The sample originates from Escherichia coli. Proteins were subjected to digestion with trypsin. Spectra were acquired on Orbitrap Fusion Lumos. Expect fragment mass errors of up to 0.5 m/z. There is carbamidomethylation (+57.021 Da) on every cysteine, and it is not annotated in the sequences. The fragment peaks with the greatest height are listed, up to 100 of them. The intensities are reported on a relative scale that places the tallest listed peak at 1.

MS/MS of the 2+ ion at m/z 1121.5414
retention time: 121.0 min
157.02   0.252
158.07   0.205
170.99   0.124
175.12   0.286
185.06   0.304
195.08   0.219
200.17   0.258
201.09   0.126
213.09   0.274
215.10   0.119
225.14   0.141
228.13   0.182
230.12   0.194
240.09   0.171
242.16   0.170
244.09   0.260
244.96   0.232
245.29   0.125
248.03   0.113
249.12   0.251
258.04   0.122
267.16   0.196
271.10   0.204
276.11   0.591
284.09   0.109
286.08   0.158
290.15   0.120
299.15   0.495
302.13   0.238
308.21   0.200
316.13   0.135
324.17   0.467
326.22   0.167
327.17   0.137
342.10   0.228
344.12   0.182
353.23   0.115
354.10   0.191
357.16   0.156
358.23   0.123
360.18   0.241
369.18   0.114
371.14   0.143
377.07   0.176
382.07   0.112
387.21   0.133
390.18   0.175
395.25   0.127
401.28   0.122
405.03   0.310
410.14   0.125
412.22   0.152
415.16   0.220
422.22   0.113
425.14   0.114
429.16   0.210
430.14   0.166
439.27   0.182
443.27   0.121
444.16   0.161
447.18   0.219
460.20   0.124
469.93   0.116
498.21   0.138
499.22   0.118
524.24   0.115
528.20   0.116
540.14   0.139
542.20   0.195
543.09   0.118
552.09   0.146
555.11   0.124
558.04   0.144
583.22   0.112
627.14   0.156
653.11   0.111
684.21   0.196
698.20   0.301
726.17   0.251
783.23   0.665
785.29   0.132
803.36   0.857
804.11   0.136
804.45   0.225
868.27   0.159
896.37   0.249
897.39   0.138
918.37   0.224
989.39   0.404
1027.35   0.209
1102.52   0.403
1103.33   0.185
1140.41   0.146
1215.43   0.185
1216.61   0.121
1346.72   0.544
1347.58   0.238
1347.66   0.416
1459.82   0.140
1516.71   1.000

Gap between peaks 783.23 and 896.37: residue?
Difference 113.14, in line with leucine or isoleucine (L/I) (residue mass 113.08).

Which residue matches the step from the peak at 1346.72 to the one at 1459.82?
The gap equals 113.10 and corresponds to leucine or isoleucine (L/I), which has a residue mass of 113.08.

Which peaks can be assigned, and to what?
1516.71: y15+; 803.36: y8+; 783.23: b7+; 1346.72: y13+; 989.39: y10+; 1102.52: y11+; 185.06: b2+; 698.20: a6+; 175.12: y1+; 157.02: y1-H2O+ or a2+; 726.17: b6+; 896.37: b8+; 360.18: y4+; 1347.58: y13+ 13C; 918.37: y9+; 447.18: y5+; 429.16: y5-H2O+; 1027.35: b9+; 1103.33: y11+ 13C; 868.27: a8+; 286.08: y3-NH3+; 1140.41: b10+; 1459.82: y14+; 897.39: b8+ 13C; 460.20: b4+; 215.10: y2-NH3+

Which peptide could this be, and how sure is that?
ALCDEHGIMLIADEVQSGAGR
Assignment confidence: very likely

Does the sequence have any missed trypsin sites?
No missed cleavages.

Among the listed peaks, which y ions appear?
y1, y4, y5, y8, y9, y10, y11, y13, y14 and y15.

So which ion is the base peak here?
The signal at m/z 1516.71 is annotated y15+: the last 15 residues (GIMLIADEVQSGAGR), charge 1+.